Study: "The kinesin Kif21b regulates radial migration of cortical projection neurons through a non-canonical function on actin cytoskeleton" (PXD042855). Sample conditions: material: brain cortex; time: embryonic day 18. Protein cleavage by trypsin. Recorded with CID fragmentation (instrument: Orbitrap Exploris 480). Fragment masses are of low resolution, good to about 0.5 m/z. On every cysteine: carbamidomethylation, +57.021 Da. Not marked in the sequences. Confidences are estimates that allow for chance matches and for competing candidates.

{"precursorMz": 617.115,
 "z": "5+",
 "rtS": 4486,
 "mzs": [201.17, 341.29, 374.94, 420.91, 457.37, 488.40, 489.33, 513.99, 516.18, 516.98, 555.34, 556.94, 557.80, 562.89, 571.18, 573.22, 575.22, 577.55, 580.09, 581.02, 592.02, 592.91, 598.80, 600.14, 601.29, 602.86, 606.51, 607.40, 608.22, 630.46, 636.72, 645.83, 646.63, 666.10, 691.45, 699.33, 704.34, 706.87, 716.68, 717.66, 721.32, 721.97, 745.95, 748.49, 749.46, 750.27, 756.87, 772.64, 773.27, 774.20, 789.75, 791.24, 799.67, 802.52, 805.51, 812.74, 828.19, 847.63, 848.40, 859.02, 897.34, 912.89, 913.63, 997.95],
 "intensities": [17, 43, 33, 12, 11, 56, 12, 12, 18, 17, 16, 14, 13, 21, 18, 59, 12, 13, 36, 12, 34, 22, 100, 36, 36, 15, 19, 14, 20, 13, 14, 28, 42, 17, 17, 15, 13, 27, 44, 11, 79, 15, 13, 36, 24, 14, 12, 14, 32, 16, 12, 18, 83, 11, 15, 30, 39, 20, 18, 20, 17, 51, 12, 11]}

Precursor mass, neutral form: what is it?
It is 3080.539 Da, since (m/z − 1.00728) × 5 gives that value.

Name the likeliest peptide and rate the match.
- TVAPSTCSKPTCPPPELLGGPSVFIFPPK [99%]

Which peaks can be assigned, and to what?
y(3) 341.29, y(4) 488.40, y(5) 601.29, y(6) 748.49, y(6)(2+) 374.94, y(7) 847.63, y(15)(2+) 799.67, b(2) 201.17, b(12)(2+) 645.83, b(17)(2+) 912.89, b(7)-H2O 699.33, y(4) M+1 489.33

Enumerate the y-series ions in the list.
y3, y4, y5, y6, y7 and y15.

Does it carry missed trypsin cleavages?
There are none.

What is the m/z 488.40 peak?
m/z 488.40, ion y(4), the last 4 residues (FPPK), charge 1+.